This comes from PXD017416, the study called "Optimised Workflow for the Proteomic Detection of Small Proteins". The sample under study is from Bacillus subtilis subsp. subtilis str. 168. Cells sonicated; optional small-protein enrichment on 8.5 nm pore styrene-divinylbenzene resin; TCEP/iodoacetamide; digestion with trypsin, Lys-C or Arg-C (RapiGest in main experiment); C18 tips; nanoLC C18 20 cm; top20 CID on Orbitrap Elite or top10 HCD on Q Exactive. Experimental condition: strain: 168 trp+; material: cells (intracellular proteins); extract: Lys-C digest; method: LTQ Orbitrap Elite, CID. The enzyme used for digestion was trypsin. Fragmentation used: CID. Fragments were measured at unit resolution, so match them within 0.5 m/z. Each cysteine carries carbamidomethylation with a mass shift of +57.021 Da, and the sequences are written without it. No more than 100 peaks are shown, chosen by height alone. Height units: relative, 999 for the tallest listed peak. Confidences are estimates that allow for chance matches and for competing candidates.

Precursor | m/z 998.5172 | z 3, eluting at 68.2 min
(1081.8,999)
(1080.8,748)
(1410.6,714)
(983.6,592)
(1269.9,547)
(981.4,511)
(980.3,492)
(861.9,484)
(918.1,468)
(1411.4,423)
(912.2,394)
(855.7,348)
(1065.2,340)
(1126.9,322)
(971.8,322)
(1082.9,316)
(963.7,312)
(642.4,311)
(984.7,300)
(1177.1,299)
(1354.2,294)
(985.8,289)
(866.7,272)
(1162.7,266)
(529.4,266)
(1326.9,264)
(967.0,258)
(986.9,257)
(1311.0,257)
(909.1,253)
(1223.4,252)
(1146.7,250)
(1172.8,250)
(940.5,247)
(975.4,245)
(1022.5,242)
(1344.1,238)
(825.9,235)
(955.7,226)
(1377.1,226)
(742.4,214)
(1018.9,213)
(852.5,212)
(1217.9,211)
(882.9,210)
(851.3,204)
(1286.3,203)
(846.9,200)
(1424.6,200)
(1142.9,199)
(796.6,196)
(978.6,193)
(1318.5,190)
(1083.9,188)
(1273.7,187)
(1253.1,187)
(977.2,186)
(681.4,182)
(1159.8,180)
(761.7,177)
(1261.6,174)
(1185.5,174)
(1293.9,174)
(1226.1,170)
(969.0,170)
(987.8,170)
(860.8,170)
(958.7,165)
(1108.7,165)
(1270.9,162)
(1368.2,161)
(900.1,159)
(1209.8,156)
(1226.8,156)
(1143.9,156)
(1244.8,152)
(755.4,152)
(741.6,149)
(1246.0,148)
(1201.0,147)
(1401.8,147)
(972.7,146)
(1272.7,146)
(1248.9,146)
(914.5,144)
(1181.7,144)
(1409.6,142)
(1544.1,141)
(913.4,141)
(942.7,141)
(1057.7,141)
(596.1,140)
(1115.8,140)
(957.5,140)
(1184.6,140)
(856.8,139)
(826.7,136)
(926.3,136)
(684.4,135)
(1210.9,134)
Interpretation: N(deam)NILSQASQAMLAQANQQPQ(deam)NVLQLLR
Certainty: 25%
Alternatives: N(deam)NILSQASQAMLAQANQQPQN(deam)VLQLLR - 20%; NN(deam)ILSQASQAMLAQANQQPQ(deam)NVLQLLR - 10%; NN(deam)ILSQASQAMLAQANQQPQN(deam)VLQLLR - 5%
Interpreted peaks (top candidate):
| m/z | ion |
|---|---|
| 1081.8 | y9 |
| 1410.6 | b26(2+) |
| 983.6 | y17(2+) |
| 1269.9 | y23(2+) |
| 861.9 | y15(2+) |
| 918.1 | y16(2+) |
| 855.7 | y7 |
| 1126.9 | y20(2+) or b21(2+) |
| 1082.9 | y9 iso1 |
| 642.4 | y5 |
| 529.4 | y4 |
| 940.5 | b9-17 |
| 825.9 | y14(2+) |
| 742.4 | b7 |
| 1209.8 | y10 |
| 741.6 | y6 |
| 1272.7 | b12 |
| 957.5 | b9 |
| 856.8 | y7 iso1 |
| 1210.9 | y10 iso1 |